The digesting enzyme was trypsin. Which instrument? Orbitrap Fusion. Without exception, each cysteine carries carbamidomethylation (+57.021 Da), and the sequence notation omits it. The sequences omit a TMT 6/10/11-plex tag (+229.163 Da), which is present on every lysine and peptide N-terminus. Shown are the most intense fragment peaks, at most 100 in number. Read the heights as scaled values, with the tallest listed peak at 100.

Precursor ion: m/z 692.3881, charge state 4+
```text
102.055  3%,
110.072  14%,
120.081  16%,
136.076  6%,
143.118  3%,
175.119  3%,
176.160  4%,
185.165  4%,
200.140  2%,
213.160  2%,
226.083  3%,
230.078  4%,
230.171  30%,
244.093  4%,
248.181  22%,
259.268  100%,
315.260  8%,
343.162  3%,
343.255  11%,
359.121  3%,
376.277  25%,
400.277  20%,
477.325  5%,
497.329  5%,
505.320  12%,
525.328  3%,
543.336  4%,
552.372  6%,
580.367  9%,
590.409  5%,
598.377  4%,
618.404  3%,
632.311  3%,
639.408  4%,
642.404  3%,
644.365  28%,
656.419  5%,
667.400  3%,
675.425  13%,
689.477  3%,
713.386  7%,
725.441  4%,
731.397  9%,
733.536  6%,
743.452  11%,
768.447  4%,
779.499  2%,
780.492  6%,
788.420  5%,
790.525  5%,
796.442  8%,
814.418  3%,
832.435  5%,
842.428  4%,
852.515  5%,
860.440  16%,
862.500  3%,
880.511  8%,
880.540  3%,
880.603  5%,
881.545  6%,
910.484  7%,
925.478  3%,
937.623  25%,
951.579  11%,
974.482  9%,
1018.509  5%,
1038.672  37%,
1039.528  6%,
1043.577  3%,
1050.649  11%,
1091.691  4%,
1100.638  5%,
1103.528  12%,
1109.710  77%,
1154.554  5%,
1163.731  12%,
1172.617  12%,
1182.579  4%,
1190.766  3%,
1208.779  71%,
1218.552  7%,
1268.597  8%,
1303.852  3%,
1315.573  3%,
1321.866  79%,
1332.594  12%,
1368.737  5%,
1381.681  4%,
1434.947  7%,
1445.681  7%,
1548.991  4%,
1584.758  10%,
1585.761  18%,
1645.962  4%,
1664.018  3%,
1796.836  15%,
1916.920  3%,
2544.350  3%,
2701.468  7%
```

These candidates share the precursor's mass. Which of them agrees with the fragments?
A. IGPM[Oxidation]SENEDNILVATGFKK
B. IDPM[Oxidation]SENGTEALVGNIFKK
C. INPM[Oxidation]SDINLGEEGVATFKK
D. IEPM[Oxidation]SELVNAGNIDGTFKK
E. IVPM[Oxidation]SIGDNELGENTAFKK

IGPM[Oxidation]SENEDNILVATGFKK, listed as A. Matched b and y ions per candidate: 22 for A, 4 for B, 6 for C, 5 for D and 5 for E.

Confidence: confident, 99%
Matched peaks: 376.28 y1 | 733.54 y2 | 880.60 y3 | 937.62 y4 | 1038.67 y5 | 1109.71 y6 | 1208.78 y7 | 1321.87 y8 | 1434.95 y9 | 1548.99 y10 | 1664.02 y11 | 343.26 b1 | 400.28 b2 | 497.33 b3 | 644.37 b4 | 731.40 b5 | 860.44 b6 | 974.48 b7 | 1103.53 b8 | 1218.55 b9 | 1332.59 b10 | 1445.68 b11 | 1091.69 y6-H2O | 1190.77 y7-H2O | 1303.85 y8-H2O | 580.37 b4-CH4SO | 667.40 b5-CH4SO | 713.39 b5-H2O | 796.44 b6-CH4SO | 842.43 b6-H2O | 910.48 b7-CH4SO | 1039.53 b8-CH4SO | 1154.55 b9-CH4SO | 1268.60 b10-CH4SO | 1315.57 b10-NH3 | 1381.68 b11-CH4SO | 315.26 a1 | 185.17 internal-LV-CO | 213.16 internal-LV | 226.08 internal-EN-H2O | 230.08 internal-DN | 244.09 internal-EN | 343.16 internal-DNI | 359.12 internal-NED | 102.06 imm. E | 120.08 imm. F | 230.17 intact tag